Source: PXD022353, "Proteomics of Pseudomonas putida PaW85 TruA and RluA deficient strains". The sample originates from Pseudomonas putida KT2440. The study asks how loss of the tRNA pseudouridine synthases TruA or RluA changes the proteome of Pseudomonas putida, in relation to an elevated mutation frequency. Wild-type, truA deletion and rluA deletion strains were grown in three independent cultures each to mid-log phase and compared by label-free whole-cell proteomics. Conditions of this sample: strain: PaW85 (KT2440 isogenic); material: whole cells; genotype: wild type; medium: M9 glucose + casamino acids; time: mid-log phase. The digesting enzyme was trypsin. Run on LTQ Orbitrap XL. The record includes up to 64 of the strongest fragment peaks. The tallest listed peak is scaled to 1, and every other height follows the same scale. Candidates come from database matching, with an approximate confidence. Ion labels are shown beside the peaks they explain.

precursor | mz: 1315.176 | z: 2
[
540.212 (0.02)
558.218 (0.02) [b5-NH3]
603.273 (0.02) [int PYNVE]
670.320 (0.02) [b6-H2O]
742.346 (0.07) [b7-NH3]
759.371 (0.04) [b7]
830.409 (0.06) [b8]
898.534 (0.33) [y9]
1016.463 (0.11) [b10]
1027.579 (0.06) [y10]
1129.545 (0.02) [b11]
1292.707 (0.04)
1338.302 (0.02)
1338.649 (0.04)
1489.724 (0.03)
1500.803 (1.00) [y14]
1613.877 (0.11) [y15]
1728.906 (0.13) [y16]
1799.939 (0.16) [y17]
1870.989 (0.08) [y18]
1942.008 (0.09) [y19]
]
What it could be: {"QVMDTLAAADIPYNVEPNSGALLVK": "highly likely"}
Modifications: none
Molecular formula: C116H189N29O38S
Calculated mass: 2628.3469 Da
Explained intensity: 94%
Observed mass: 2628.337 Da
Order not fixed by the main ion series: Q1-L6, P12-V15, P17-K25